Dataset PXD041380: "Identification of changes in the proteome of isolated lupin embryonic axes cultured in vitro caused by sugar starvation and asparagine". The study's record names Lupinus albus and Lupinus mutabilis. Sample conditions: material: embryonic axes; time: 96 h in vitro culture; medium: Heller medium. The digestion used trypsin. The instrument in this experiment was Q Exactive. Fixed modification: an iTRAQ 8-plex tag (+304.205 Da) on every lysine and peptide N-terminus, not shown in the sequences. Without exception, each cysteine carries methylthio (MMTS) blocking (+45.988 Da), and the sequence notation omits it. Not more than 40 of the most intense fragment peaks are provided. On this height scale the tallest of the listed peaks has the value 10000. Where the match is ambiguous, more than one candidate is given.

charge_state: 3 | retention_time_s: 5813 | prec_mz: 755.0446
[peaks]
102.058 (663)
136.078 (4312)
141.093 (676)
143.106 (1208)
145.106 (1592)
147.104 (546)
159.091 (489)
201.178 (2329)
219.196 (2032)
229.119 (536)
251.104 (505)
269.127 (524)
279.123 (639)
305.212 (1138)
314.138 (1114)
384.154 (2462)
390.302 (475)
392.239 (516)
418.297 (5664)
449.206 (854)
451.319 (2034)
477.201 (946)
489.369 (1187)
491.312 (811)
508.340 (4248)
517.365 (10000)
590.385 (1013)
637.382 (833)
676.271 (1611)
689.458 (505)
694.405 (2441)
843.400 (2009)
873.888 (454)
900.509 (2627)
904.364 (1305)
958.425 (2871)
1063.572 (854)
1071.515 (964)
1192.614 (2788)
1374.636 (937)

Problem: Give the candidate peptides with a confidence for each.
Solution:
* LVPGNDYEIDCGEGK 99%

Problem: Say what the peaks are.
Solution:
451.319 y1
508.340 y2
637.382 y3
694.405 y4
843.400 y5
958.425 y6
1071.515 y7
873.888 y13²⁺
418.297 b1
517.365 b2
900.509 b6
1063.572 b7
1192.614 b8
491.312 y2-NH3
390.302 a1
489.369 a2
229.119 internal-ID
269.127 internal-PGN
384.154 internal-PGND
136.078 immonium Y
305.212 tag ion

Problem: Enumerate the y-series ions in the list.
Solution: y1, y2, y3, y4, y5, y6, y7 and y13.

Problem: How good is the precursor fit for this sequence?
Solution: That is an error of -0.1 ppm, since the calculated m/z is 755.0447.

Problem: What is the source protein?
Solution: Putative endoribonuclease XendoU (Lalb_Chr05g0220761, A0A6A4QKQ9, Lupinus albus), residues 167 to 181 (not unique: other genes encoding it, 1).

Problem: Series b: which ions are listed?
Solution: b1, b2, b6, b7 and b8.